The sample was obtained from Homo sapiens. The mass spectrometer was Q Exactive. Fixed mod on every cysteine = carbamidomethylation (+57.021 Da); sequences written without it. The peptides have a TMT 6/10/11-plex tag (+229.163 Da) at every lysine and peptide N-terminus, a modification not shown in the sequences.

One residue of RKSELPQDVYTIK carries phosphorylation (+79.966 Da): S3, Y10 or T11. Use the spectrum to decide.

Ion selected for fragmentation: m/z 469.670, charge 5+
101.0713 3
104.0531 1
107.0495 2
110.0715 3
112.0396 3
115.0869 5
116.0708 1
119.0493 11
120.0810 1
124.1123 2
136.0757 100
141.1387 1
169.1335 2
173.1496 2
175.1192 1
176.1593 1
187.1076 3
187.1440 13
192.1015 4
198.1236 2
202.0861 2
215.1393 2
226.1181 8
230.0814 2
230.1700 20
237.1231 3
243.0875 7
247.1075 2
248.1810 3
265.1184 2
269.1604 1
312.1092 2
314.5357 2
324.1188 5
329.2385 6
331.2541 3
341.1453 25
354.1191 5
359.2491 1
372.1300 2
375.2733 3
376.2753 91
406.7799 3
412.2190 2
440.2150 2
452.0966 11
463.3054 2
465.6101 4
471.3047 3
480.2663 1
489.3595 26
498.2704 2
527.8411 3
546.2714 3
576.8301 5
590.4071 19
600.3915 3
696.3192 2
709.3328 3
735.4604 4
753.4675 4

It is S3, and not Y10, that fits b8+++ at 498.2704, b5++ at 576.8301 and y4 at 753.4675. b5++ at 576.8301, y3 at 590.4071 and y4 at 753.4675 will fit S3 but will not fit T11. The peptide is RKS[Phospho]ELPQDVYTIK; the site is S3.

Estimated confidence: high
Labelled peaks: 376.2753 -> y1; 489.3595 -> y2; 590.4071 -> y3; 753.4675 -> y4; 576.8301 -> b5++; 498.2704 -> b8+++; 359.2491 -> y1-NH3; 735.4604 -> y4-H2O; 406.7799 -> b3-H3PO4++; 471.3047 -> b4-H3PO4++; 527.8411 -> b5-H3PO4++; 187.1440 -> int TI-CO; 198.1236 -> int PQ-CO; 215.1393 -> int TI; 226.1181 -> int PQ; 237.1231 -> int YT-CO; 247.1075 -> int YT-H2O; 265.1184 -> int YT; 341.1453 -> int PQD; 440.2150 -> int PQDV; 101.0713 -> imm. Q; 136.0757 -> imm. Y; 230.1700 -> intact tag